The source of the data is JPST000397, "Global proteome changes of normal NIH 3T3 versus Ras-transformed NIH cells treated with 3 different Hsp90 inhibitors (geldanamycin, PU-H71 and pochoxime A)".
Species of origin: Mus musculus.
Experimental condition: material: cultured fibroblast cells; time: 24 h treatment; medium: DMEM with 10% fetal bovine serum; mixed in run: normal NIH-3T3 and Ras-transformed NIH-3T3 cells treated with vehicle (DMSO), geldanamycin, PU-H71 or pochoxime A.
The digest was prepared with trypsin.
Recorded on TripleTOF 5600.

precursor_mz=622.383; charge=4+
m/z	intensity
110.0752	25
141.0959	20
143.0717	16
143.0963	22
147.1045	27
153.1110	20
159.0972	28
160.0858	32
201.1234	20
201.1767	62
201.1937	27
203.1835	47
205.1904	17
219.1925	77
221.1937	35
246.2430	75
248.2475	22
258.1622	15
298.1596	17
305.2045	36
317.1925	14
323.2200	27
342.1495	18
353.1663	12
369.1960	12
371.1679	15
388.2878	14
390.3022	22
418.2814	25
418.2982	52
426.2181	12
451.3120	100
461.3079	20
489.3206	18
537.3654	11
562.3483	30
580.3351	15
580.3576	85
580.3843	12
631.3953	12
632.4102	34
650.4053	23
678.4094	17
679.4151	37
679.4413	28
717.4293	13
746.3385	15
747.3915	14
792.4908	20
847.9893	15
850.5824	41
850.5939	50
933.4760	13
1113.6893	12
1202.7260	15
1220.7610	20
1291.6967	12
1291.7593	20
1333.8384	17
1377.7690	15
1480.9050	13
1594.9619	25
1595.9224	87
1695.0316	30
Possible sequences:
* [iTRAQ8plex]-LK[iTRAQ8plex]PWSLFDVLVEK[iTRAQ8plex]	confident
Modifications: an iTRAQ 8-plex tag on the N-terminus, an iTRAQ 8-plex tag on K2 and an iTRAQ 8-plex tag on K13
Molecular formula: C98[13C]21H192N25[15N]3O28
Calculated mass: 2485.5076 Da
Share of listed intensity explained: 31%
Cleavages seen: 10 of 12
Protein match: SRSF protein kinase 2 (Srpk2, O54781)
Residues whose order the peaks leave open: P3-S5
Fragment assignments:
371.1679: internal PWS
390.3022: a1
418.2982: b1
451.3120: y1
562.3483: y2-H2O
580.3576: y2
679.4413: y3
850.5939: b2
1220.7610: b5
1333.8384: b6
1480.9050: b7
1595.9224: b8
1695.0316: b9